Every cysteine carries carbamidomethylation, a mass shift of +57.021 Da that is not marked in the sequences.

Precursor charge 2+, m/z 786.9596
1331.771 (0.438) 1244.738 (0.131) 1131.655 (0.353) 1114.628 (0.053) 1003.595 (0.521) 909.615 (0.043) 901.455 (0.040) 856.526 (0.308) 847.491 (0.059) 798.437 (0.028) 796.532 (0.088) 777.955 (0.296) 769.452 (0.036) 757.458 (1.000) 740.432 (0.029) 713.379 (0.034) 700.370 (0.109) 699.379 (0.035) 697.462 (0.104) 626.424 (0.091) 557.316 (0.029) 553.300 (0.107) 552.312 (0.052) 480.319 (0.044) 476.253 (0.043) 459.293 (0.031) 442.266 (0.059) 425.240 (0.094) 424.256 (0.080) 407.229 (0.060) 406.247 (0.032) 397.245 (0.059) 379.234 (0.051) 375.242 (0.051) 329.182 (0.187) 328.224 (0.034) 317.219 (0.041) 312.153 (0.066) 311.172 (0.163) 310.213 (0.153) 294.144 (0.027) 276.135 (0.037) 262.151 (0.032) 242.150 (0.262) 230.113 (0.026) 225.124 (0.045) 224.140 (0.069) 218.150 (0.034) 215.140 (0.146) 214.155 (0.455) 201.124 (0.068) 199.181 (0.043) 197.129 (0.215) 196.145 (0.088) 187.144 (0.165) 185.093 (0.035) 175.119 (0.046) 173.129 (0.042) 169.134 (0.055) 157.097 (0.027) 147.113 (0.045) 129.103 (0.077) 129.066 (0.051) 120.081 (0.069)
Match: QISLQFVPTAILSR
Probability: 99%
Modifications: none; Calculated mass: 1571.9035 Da; Precursor error: +0.7 ppm; Explained intensity: 75%; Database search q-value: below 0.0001; Measured neutral mass: 1571.905 Da; Order not shown by the fragments: Q1-I2, P8-L12
What each peak is: 175.119 -> y1, 262.151 -> y2, 757.458 -> y7, 379.234 -> y7++, 856.526 -> y8, 1003.595 -> y9, 1131.655 -> y10, 1244.738 -> y11, 1331.771 -> y12, 242.150 -> b2, 329.182 -> b3, 442.266 -> b4, 740.432 -> y7-NH3, 1114.628 -> y10-NH3, 224.140 -> b2-H2O, 225.124 -> b2-NH3, 311.172 -> b3-H2O, 312.153 -> b3-NH3, 424.256 -> b4-H2O, 425.240 -> b4-NH3, 552.312 -> b5-H2O, 553.300 -> b5-NH3, 699.379 -> b6-H2O, 700.370 -> b6-NH3, 214.155 -> a2, 777.955 -> parent-H2O++, 169.134 -> internal VP-CO, 173.129 -> internal IS-CO, 197.129 -> internal VP, 201.124 -> internal IS, 276.135 -> internal QF, 476.253 -> internal SLQF, 120.081 -> imm F
Probably co-isolated: TIIGDNVFVGSDTQLVAPVIVAK [z=3] - 147.113 -> y1, 215.140 -> b2, 218.150 -> y2, 317.219 -> y3, 328.224 -> b3, 626.424 -> y6, 697.462 -> y7, 713.379 -> b7, 796.532 -> y8, 909.615 -> y9

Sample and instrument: Material from Photorhabdus laumondii was analysed. Proteolytic enzyme: trypsin. The mass spectrometer was Q Exactive.